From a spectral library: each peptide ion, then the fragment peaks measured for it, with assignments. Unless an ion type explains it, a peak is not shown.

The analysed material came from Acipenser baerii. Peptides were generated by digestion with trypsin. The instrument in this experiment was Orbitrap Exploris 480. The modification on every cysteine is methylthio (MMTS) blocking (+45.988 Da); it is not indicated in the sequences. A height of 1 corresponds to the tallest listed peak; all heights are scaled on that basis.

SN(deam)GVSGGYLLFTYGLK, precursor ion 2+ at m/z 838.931
1318.704 (1.00) y12
331.161 (0.58) a4
1231.670 (0.51) y11
728.399 (0.39) y6
841.483 (0.35) y7
581.330 (0.31) y5
954.566 (0.28) y8
1174.649 (0.22) y10
480.282 (0.20) y4
1117.624 (0.16) y9
317.219 (0.14) y3
129.101 (0.14) y1-H2O
136.075 (0.12) immonium Y
359.157 (0.11) b4
341.145 (0.11) b4-H2O
147.111 (0.11) y1
244.129 (0.09) int. GVS
242.077 (0.09) b3-H2O
226.119 (0.07) int. GVS-H2O
1300.703 (0.07) y12-H2O
203.065 (0.06) b2
145.060 (0.06) int. SG
1417.782 (0.05) y13
1474.789 (0.05) y14
187.107 (0.05) int. VS
428.177 (0.05) b5-H2O
391.198 (0.05) int. GGYL
322.139 (0.04) int. TYG
446.188 (0.03) b5
127.050 (0.03) int. SG-H2O
115.050 (0.03) int. GG
542.224 (0.03) b7-H2O
Est. probability: 98%

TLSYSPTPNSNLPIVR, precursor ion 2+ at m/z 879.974
1207.678 (1.00) y11
1009.579 (0.74) y9
1294.709 (0.34) y12
187.144 (0.17) a2
484.325 (0.15) y4
215.139 (0.14) b2
284.161 (0.10) b3-H2O
251.102 (0.10) int. SY
1110.637 (0.09) y10
302.172 (0.08) b3
1457.783 (0.08) y13
1544.827 (0.07) y14
136.075 (0.07) immonium Y
175.119 (0.06) y1
1189.672 (0.06) y11-H2O
798.482 (0.05) y7
338.137 (0.04) int. SYS
199.108 (0.04) int. PT
171.113 (0.04) int. PT-CO
223.108 (0.04) int. SY-CO
912.531 (0.04) y8
447.221 (0.03) b4-H2O
320.122 (0.03) int. SYS-H2O
202.082 (0.02) int. NS
315.166 (0.02) int. SNL
Est. probability: 99%